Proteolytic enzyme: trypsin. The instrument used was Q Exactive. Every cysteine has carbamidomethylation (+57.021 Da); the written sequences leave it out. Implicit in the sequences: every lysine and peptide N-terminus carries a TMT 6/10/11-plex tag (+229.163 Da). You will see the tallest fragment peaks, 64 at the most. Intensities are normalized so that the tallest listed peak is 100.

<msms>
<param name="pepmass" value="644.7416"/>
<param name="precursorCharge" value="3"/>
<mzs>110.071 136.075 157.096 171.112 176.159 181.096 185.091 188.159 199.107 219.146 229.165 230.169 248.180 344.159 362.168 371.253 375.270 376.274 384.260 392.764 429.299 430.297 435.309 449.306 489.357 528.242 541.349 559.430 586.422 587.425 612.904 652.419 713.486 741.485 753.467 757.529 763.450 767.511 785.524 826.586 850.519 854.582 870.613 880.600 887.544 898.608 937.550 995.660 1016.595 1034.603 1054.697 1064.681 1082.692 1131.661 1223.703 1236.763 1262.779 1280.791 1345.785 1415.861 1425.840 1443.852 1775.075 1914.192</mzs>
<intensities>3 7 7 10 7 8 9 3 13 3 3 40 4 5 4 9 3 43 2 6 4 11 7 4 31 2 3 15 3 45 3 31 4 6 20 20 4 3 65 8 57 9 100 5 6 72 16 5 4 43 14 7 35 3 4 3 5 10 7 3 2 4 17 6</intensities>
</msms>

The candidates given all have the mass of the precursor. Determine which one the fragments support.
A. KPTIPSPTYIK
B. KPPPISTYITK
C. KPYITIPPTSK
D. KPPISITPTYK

Which one? A, KPTIPSPTYIK.

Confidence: firm, 99%
Fragment assignments: 376.274 = y1, 489.357 = y2, 652.419 = y3, 753.467 = y4, 850.519 = y5, 937.550 = y6, 1034.603 = y7, 1345.785 = y10, 587.425 = b1, 785.524 = b3, 898.608 = b4, 995.660 = b5, 1082.692 = b6, 1280.791 = b8, 1443.852 = b9, 1016.595 = y7-H2O, 767.511 = b3-H2O, 384.260 = b3-H2O^2, 880.600 = b4-H2O, 1064.681 = b6-H2O, 1262.779 = b8-H2O, 1425.840 = b9-H2O, 559.430 = a1, 757.529 = a3, 870.613 = a4, 1054.697 = a6, 1415.861 = a9, 157.096 = int. PS-CO, 171.112 = int. PT-CO, 181.096 = int. PT-H2O, 185.091 = int. PS, 199.107 = int. PT, 344.159 = int. PTY-H2O, 362.168 = int. PTY, 136.075 = imm. Y, 230.169 = whole tag